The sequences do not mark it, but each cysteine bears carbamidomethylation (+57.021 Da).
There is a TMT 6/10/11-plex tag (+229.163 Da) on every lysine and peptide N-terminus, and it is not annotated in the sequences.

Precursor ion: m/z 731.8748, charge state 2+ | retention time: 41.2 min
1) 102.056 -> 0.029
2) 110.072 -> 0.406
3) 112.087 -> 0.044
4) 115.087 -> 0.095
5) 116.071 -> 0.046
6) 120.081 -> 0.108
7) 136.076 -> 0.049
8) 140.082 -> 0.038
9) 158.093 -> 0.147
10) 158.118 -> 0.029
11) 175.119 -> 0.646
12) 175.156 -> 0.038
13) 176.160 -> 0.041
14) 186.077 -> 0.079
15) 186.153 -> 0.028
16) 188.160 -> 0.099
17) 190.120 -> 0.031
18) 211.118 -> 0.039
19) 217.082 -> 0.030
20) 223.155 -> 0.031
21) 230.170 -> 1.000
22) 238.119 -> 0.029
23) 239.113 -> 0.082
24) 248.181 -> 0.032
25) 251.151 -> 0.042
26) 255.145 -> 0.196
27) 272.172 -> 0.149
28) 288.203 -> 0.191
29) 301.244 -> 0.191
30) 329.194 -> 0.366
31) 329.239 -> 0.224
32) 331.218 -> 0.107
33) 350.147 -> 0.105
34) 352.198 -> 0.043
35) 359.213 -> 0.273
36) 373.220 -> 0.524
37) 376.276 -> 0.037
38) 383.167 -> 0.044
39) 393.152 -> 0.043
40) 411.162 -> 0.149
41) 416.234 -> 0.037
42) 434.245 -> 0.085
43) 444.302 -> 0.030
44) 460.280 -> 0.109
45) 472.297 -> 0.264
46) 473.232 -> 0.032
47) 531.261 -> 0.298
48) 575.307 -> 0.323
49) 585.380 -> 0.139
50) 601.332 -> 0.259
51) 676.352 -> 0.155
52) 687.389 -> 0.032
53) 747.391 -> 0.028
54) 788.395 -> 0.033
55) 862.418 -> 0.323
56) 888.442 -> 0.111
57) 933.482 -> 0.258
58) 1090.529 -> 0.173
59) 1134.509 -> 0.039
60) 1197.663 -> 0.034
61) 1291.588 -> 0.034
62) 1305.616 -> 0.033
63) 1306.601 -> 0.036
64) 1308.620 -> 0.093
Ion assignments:
y1: 175.119
y2: 272.172
y3: 373.220
y5: 601.332
y8: 888.442
y10: 1134.509
b1: 329.239
b2: 460.280
b3: 575.307
b4: 676.352
b5: 747.391
b6: 862.418
b8: 1090.529
y1-NH3: 158.093
y2-NH3: 255.145
a1: 301.244
internal DT: 217.082
immonium R-NH3: 112.087
cleaved tag: 230.170
Possible peptides:
1) VMDTADLDTPR (0.99)
Formula: C58[13C]4H104N15[15N]O22S
Precursor error: +1.0 ppm
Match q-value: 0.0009
Source protein: Ras-like protein family member 12 (Rasl12, Q08AT1)
Organism: Mus musculus
Precursor neutral mass: 1461.735 Da

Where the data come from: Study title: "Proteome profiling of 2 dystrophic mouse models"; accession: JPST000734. The analysed material came from Mus musculus. Sample conditions: strain: C57BL/6 background; material: tibialis anterior muscle; health: mixed: healthy and Duchenne muscular dystrophy models; multiplexed genotypes: wild type, mdx, mdx52 (3 mice each); fraction: IEF fraction 08. The digestion used trypsin. The mass spectrometer used was Q Exactive, with HCD as the fragmentation method.